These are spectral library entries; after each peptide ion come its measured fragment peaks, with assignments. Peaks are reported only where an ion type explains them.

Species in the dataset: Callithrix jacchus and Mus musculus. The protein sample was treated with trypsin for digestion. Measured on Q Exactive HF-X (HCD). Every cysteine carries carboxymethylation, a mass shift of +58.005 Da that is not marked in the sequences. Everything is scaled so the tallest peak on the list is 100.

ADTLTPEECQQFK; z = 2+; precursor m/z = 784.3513
129.102 = 4% (y1-H2O)
147.113 = 6% (y1)
187.071 = 11% (b2)
187.144 = 16% (TL-CO internal)
197.129 = 3% (TL-H2O internal)
215.138 = 17% (TL internal)
217.081 = 7% (DT internal)
270.108 = 26% (b3-H2O)
288.118 = 45% (b3)
298.176 = 5% (TLT-H2O internal)
316.186 = 7% (TLT internal)
356.143 = 5% (PEE internal)
373.208 = 5% (a4)
383.192 = 9% (b4-H2O)
401.203 = 7% (b4)
422.236 = 3% (y3)
484.240 = 12% (b5-H2O)
502.252 = 13% (b5)
550.292 = 4% (y4)
711.316 = 6% (y5)
773.272 = 6% (PEECQQ internal)
840.351 = 7% (y6)
969.386 = 6% (y7)
1049.425 = 5% (y8-NH3)
1066.450 = 100% (y8)
1167.496 = 20% (y9)
P(correct): 0.99